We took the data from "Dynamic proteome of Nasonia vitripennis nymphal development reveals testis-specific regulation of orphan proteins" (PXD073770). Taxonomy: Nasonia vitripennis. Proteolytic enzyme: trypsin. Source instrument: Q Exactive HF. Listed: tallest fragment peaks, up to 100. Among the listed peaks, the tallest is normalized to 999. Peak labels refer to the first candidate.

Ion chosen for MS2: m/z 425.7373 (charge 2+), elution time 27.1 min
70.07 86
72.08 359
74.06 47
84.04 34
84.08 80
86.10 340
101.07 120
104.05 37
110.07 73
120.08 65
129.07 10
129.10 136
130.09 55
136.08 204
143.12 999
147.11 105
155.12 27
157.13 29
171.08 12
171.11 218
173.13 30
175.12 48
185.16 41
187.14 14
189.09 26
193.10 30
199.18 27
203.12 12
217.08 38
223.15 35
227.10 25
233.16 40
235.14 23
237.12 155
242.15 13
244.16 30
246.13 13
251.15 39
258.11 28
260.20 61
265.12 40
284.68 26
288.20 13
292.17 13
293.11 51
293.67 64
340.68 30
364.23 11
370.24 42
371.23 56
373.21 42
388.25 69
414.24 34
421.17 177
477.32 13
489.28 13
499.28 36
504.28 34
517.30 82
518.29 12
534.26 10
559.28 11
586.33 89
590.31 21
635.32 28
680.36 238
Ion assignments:
y1	147.11
y2	260.20
y3	388.25
y4	517.30
y5	680.36
y5²⁺	340.68
b2	171.11
y1-H2O	129.10
y1-NH3	130.09
y3-H2O	370.24
y3-NH3	371.23
y4-H2O	499.28
a2	143.12
int QL	242.15
int EQ	258.11
int YE-CO	265.12
int YE	293.11
int YEQ	421.17
int YEQL	534.26
V immonium	72.08
E-H2O immonium	84.04
K-NH3 immonium	84.08
L/I immonium	86.10
Q immonium	101.07
Y immonium	136.08
Proposed peptides:
1. AVYEQLK	secure
Mods: none
Formula: C39H63N9O12
Explained intensity: 71%
Protein match: Large ribosomal subunit protein uL16 (100120189, A0A7M7GGK3)
Protein positions: 179-185
Protein's organism: Nasonia vitripennis
Neutral mass: 849.460 Da
Order not fixed by the main ion series: A1-V2